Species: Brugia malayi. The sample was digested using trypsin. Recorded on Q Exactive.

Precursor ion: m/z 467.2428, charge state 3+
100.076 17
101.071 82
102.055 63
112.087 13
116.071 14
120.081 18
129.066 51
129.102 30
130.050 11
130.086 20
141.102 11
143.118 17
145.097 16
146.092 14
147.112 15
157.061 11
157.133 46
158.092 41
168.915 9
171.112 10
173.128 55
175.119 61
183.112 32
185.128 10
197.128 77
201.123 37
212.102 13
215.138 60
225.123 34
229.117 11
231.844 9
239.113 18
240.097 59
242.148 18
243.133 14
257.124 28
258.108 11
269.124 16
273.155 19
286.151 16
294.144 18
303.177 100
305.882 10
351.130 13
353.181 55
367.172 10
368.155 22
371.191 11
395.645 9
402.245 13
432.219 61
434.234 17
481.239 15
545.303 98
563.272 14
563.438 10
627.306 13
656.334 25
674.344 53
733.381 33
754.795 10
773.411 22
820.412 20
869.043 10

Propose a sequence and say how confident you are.
ELQQQVEIEQR - 99%

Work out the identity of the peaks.
imm(Q) = 101.071, a1 = 102.055, imm(R-NH3) = 112.087, y1-NH3 = 158.092, y1 = 175.119, internal VE-CO = 201.123, a2 = 215.138, b2-H2O = 225.123, internal VE = 229.117, internal EQ-H2O = 240.097, internal LQ = 242.148, b2 = 243.133, internal QQ = 257.124, internal EQ = 258.108, y4 2+ = 273.155, y2-NH3 = 286.151, y2 = 303.177, b3-H2O = 353.181, b3 = 371.191, y3 = 432.219, b4-H2O = 481.239, y4 = 545.303, b5 = 627.306, y5-H2O = 656.334, y5 = 674.344, y6 = 773.411

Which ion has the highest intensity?
The signal at m/z 303.177 is annotated y2: the last 2 residues (QR), charge 1+.

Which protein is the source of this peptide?
BMA-UNC-54 (bma-unc-54.2, A0A0K0JD94), residues 1659 to 1669; it is shared, with other genes numbering 1.

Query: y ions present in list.
y1, y2, y3, y4, y5 and y6.